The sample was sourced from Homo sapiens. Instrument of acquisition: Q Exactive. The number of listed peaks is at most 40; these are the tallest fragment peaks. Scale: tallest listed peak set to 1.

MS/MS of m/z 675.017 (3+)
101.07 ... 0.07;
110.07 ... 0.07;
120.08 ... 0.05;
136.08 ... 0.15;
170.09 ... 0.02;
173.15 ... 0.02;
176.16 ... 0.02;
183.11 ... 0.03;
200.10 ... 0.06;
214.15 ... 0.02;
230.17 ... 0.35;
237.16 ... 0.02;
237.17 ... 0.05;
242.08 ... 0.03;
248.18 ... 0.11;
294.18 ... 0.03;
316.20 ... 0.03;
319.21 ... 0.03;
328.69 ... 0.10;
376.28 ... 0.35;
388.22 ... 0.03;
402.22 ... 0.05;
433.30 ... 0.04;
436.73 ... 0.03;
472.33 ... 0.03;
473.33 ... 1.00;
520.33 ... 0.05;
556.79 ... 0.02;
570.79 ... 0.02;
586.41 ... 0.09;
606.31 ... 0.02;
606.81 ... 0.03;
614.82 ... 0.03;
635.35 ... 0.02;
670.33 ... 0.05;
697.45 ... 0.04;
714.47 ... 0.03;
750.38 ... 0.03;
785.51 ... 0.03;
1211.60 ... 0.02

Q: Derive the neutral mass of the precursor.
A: The neutral mass is 2022.029 Da, from (m/z − 1.00728) × 3.

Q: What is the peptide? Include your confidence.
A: (tmt)-SRNS(ph)FSSYAQLPK(tmt)
Confidence: good
Lower-ranked matches: none in contention

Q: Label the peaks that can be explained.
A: Q immonium 101.07 | F immonium 120.08 | Y immonium 136.08 | internal AQ 200.10 | whole tag 230.17 | b2++ 237.16 | y2++ 237.17 | b3++ 294.18 | b4-H3PO4++ 328.69 | y1 376.28 | b5-H3PO4++ 402.22 | y2 473.33 | b8-H3PO4++ 570.79 | y3 586.41 | b9-H3PO4++ 606.31 | b9-H3PO4++ isotope 606.81 | y9++ 635.35 | b10-H3PO4++ 670.33 | y4-NH3 697.45 | y4 714.47 | y5 785.51 | b9-H3PO4 1211.60

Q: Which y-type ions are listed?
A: y1, y2, y3, y4, y5 and y9.

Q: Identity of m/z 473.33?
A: The signal at m/z 473.33 corresponds to y2, namely the last 2 residues (PK), charge 1+.